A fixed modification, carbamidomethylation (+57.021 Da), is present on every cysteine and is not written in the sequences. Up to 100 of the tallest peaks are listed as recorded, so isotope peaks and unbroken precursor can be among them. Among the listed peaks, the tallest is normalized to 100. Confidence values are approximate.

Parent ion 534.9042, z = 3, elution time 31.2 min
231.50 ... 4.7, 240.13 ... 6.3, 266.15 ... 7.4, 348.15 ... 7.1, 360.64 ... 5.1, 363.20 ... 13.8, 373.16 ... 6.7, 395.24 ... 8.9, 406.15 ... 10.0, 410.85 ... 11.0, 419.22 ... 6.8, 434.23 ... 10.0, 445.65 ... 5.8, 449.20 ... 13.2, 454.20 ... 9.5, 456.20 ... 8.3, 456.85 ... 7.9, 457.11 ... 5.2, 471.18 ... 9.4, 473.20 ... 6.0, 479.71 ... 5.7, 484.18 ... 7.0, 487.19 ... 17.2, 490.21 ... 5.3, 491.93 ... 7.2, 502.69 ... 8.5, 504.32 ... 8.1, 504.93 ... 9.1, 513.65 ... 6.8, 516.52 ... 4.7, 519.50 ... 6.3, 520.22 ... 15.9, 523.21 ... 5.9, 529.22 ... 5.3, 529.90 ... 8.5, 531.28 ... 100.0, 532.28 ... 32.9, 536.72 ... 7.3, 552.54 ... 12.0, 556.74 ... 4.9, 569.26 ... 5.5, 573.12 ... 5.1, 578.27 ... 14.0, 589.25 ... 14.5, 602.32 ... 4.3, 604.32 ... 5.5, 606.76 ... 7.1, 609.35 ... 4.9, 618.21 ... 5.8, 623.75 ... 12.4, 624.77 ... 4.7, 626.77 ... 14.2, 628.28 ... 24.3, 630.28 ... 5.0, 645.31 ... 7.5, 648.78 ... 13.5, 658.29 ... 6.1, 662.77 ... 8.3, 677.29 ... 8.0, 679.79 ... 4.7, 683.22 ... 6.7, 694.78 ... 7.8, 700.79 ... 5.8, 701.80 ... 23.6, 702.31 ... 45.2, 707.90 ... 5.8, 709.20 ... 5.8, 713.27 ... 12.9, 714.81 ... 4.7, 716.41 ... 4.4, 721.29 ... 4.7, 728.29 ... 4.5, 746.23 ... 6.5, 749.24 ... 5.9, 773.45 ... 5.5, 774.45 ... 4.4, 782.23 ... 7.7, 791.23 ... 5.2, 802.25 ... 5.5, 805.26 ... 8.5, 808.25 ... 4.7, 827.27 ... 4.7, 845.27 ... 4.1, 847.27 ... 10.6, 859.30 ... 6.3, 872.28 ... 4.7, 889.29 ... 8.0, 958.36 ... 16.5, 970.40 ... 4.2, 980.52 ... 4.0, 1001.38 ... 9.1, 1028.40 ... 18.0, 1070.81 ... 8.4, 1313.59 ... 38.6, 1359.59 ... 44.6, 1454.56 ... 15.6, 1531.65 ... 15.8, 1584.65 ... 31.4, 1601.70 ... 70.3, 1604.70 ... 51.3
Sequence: AEFTDITGLAPASTR with an iron(III) ion in place of three protons (+52.911 Da) (unlocalised)
Assignment confidence: strong
Protein: RNA-binding protein VTS1 (PDIGIT_LOCUS12148, A0A9W4UN38)
Species: Periconia digitata
Precursor neutral mass: 1601.691 Da
Peak identities: 266.15 = y5++ | 348.15 = b3 | 363.20 = y3 | 434.23 = y4 | 449.20 = b4 | 529.22 = precursor-NH3+++ | 531.28 = y5 | 532.28 = y5 13C | 602.32 = y6 | 628.28 = y12++ | 701.80 = y13++ | 1001.38 = b9 | 1531.65 = y14

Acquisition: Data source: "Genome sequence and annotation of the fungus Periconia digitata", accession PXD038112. Species: Periconia digitata. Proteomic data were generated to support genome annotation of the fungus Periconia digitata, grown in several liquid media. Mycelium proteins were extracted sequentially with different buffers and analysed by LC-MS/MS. The sample: strain: Y3 (CNCM I-4278); material: mycelium. The proteins were cleaved with trypsin. Tandem mass spectra were obtained on timsTOF Pro.